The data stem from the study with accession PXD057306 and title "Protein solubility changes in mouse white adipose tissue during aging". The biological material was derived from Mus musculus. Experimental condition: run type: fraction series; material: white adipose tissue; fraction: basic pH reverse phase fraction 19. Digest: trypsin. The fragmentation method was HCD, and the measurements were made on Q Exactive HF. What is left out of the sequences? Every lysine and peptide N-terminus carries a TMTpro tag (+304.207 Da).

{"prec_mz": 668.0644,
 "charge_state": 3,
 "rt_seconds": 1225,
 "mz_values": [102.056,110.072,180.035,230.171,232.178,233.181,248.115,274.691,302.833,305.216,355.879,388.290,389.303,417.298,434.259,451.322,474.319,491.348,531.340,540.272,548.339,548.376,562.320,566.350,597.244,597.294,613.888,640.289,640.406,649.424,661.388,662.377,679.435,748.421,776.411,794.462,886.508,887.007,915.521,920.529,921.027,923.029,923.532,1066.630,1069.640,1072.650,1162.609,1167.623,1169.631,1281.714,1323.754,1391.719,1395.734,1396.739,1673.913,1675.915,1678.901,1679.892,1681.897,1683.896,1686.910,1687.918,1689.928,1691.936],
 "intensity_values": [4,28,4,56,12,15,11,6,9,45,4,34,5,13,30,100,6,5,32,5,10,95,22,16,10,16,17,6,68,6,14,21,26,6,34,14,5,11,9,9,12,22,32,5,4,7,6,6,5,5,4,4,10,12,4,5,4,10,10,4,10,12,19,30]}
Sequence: EQVDKDLDK
Confidence in the match: 0.99
Next best: -
Mods: only the fixed ones | Elemental formula: C69[13C]21H151N15[15N]6O28 | Monoisotopic mass: 2001.1564 Da | Precursor error: +7.5 ppm | Explained intensity: 33% | Bonds covered: 8 of 8 | Protein: Exopolyphosphatase PRUNE1 (Prune1, Q8BIW1) | Protein positions: 382-390 | Species: Mus musculus | Precursor neutral mass: 2001.171 Da | Residues the ladder does not order: none
Matched peaks: 451.322 (y1); 566.350 (y2); 679.435 (y3); 794.462 (y4); 613.888 (y5^2+); 434.259 (b1); 562.320 (b2); 661.388 (b3); 776.411 (b4); 1323.754 (b6); 662.377 (b6^2+); 548.339 (y2-18); 748.421 (a4); 102.056 (immonium E); 305.216 (tag ion)